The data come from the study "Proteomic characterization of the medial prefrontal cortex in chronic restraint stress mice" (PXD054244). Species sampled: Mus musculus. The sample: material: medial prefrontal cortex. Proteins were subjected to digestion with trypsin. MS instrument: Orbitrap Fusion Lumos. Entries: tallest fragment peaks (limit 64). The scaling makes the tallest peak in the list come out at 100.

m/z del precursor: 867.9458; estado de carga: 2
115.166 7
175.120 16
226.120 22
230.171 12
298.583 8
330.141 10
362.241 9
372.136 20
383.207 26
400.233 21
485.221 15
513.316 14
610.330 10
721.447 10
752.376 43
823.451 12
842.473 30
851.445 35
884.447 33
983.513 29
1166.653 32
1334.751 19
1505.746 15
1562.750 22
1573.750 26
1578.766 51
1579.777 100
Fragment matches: 175.120 (y1+); 362.241 (b1+); 372.136 (internal PC[Carbamidomethyl]N); 383.207 (y3-NH3+); 400.233 (y3+); 485.221 (internal PC[Carbamidomethyl]NL); 513.316 (y4+); 610.330 (y5-NH3+); 752.376 (b5+); 823.451 (a6+); 851.445 (b6+); 884.447 (y7+); 983.513 (y8+)
Top candidate: [TMTpro]-GSSSEVPC[Carbamidomethyl]NLPQR, probability 0.99
Modifications: a TMTpro tag on the N-terminus and carbamidomethylation on C8; Molecular formula: C65[13C]7H120N20[15N]2O25S; From protein: Reticulon-4 receptor (Rtn4r, Q99PI8); Position in protein: 280-292; Measured neutral mass: 1733.877 Da; Order not shown by the fragments: S2-E5, P7-N9, P11-Q12